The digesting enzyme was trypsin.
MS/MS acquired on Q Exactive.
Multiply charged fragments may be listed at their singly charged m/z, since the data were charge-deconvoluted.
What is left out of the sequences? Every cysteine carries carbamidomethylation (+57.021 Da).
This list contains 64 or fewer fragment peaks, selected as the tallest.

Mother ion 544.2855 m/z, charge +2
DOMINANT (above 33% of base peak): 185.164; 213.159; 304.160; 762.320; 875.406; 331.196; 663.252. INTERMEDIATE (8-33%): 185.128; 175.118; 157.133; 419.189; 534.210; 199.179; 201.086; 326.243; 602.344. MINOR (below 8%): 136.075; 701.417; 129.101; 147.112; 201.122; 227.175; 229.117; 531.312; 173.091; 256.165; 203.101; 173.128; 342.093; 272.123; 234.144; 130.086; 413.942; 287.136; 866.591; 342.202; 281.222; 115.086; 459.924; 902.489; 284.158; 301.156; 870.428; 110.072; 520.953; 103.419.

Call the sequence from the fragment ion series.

At charge 2+, a precursor m/z of 544.2855 gives a neutral mass of 1086.556 Da.

Stepping through the y ions from the C-terminus, beginning from water plus a proton (19.018):
y1 175.118: +156.100 = R
y2 304.160: +129.042 = E
y3 419.189: +115.029 = D
y4 534.210: +115.021 = D
y5 663.252: +129.042 = E
y6 762.320: +99.068 = V
y7 875.406: +113.086 = L/I
From the last y ion up to MH+: 212.16 = a gap, perhaps L/I + V

b ions in order from the N-terminus, measured from a proton (1.007):
b2 213.159: +212.152 = a gap, perhaps L/I + V
b3 326.243: +113.084 = L/I

Result: <212.152>LVEDDER, incomplete where a mass is shown. L stands for leucine or isoleucine, which have the same mass.

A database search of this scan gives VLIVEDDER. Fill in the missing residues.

212.152 Da is VL, whose residues add up to 212.152.
The whole peptide comes to 1086.556 Da, against 1086.556 measured.

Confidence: high, 99%
Interpreted peaks: 175.118 is y1+, 185.164 is a2+, 199.179 is internal-LI-CO, 201.122 is internal-VE-CO, 213.159 is b2+, 227.175 is internal-LI, 229.117 is internal-VE, 287.136 is y2-NH3+, 304.160 is y2+, 326.243 is b3+, 342.202 is internal-IVE, 419.189 is y3+, 534.210 is y4+, 663.252 is y5+, 762.320 is y6+, 875.406 is y7+